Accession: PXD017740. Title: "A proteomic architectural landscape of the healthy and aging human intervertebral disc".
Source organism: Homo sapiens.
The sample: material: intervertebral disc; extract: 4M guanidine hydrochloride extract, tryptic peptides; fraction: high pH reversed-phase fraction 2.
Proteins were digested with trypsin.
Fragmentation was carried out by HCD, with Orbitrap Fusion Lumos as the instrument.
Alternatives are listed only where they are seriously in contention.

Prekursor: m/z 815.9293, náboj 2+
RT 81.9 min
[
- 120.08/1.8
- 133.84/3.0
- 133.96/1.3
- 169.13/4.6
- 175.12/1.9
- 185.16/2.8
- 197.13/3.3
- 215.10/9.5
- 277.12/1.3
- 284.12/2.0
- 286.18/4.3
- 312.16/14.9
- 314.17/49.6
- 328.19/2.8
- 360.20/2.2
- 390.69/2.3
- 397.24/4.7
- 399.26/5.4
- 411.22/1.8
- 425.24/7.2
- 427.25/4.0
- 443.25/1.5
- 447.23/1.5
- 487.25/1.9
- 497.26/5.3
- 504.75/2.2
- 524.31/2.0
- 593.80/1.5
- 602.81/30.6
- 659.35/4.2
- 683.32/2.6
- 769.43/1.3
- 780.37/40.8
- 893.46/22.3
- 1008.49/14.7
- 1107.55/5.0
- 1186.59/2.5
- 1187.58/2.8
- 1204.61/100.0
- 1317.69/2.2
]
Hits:
* VDVIPVN[+0.9840]LPGEHGQR, confident
Mods: deamidation on N7
Elemental formula: C71H115N21O23
Calculated monoisotopic mass: 1629.8475 Da
Error: -2.1 ppm
Organism: Homo sapiens
Residues whose order the peaks leave open: V1-D2, G10-E11, G13-Q14
Peak assignments: PV-CO internal at 169.13; y1 at 175.12; PV internal at 197.13; b2 at 215.10; PGE internal at 284.12; a3 at 286.18; PVN[+0.9840] internal at 312.16; b3 at 314.17; DVI internal at 328.19; y3 at 360.20; y7++ at 390.69; a4 at 399.26; DVIP internal at 425.24; b4 at 427.25; y8++ at 447.23; y4 at 497.26; y9++ at 504.75; b5 at 524.31; y11-H2O++ at 593.80; y11++ at 602.81; y12++ at 659.35; y6 at 683.32; y7 at 780.37; y8 at 893.46; y9 at 1008.49; y10 at 1107.55; y11-H2O at 1186.59; y11-NH3 at 1187.58; y11 at 1204.61; y12 at 1317.69